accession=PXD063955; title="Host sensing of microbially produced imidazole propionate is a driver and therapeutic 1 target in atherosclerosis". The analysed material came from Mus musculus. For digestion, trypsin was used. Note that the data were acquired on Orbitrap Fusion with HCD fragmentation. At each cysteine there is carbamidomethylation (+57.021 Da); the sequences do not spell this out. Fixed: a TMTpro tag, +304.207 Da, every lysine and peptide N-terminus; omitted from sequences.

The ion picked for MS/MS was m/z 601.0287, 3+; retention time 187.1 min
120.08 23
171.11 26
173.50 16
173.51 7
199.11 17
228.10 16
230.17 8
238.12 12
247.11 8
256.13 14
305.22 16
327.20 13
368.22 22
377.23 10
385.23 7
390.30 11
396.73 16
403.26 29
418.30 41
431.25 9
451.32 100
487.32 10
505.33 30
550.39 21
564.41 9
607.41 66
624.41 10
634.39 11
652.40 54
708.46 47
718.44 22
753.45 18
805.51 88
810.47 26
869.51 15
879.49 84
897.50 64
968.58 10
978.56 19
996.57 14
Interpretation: ISFTGSVPTGVK
Posterior probability: 0.99
Modifications: only the fixed ones
Elemental formula: C70[13C]14H139N15[15N]4O23
Calculated mass: 1800.0642 Da
Error: +0.0 ppm
Explained intensity: 84%
Bond coverage: 11 of 11
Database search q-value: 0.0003
Organism: Mus musculus
Observed mass: 1800.064 Da
Fragment matches: 451.32 (y1), 805.51 (y5), 879.49 (b6-18), 607.41 (y3), 897.50 (b6), 652.40 (b3), 708.46 (y4), 418.30 (b1), 505.33 (b2), 403.26 (y5^2+), 810.47 (b5), 171.11 (internal PT-28), 120.08 (imm. F), 550.39 (y2), 978.56 (b7-18), 753.45 (b4), 199.11 (internal PT), 305.22 (intact tag), 869.51 (a6), 256.13 (internal PTG), 996.57 (b7), 238.12 (internal PTG-18), 390.30 (a1), 634.39 (b3-18), 968.58 (a7), 624.41 (a3), 487.32 (b2-18)